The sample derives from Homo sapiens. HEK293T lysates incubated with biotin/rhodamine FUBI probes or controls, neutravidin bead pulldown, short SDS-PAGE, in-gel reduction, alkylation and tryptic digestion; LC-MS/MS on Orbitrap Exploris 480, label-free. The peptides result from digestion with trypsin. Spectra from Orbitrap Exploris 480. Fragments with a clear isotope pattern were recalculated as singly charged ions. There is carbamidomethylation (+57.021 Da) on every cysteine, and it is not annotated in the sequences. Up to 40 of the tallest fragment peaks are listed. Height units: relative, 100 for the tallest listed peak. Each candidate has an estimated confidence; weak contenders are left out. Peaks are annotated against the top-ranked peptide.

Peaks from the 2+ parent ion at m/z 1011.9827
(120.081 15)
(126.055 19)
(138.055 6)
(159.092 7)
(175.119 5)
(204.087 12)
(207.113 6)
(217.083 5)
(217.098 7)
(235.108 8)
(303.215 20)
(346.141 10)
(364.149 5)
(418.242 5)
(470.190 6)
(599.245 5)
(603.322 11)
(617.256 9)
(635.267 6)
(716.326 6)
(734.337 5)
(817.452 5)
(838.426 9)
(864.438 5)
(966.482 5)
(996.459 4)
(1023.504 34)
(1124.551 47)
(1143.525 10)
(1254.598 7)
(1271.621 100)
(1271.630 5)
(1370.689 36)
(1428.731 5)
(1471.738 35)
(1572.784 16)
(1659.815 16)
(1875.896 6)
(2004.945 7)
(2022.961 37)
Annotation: nothing assigned
Suggested sequence: not identified